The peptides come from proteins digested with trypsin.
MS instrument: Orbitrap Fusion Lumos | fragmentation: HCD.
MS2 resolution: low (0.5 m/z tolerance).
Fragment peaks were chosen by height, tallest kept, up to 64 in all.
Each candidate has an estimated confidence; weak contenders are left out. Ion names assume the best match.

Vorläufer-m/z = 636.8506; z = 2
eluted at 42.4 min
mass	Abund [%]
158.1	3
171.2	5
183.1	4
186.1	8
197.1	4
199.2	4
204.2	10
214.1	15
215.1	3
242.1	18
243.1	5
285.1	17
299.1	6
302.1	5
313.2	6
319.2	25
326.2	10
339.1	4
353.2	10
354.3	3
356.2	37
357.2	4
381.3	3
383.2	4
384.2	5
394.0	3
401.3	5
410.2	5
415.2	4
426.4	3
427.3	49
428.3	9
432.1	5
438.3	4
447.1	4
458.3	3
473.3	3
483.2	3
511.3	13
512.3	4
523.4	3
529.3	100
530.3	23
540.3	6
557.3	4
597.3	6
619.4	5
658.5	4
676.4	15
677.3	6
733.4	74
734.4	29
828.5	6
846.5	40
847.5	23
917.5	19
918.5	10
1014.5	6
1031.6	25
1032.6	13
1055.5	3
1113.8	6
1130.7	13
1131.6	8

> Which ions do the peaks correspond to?
204.2 [y2 +GK], 319.2 [y3 +D], 432.1 [y4 +I], 529.3 [y5 +P], 676.4 [y6 +F], 733.4 [y7 +G], 846.5 [y8 +L], 917.5 [y9 +A], 1031.6 [y10 +N], 1130.7 [y11 +V], 242.1 [b2 +[+43.0058]-VV], 356.2 [b3 +N], 427.3 [b4 +A], 540.3 [b5 +L], 597.3 [b6 +G], 186.1 [y2-H2O], 302.1 [y3-NH3], 511.3 [y5-H2O], 658.5 [y6-H2O], 828.5 [y8-H2O], 1014.5 [y10-NH3], 339.1 [b3-NH3], 410.2 [b4-NH3], 523.4 [b5-NH3], 214.1 [a2], 357.2 [b3 iso1], 428.3 [b4 iso1], 530.3 [y5 iso1], 677.3 [y6 iso1], 734.4 [y7 iso1], 847.5 [y8 iso1], 918.5 [y9 iso1], 1032.6 [y10 iso1], 1131.6 [y11 iso1]

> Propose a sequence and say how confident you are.
[+43.0058]-VVNALGFPIDGK [probable, 90%]

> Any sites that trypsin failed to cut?
Count: 0.

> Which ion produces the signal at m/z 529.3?
The ion y5 accounts for m/z 529.3: the last 5 residues (PIDGK), charge 1+.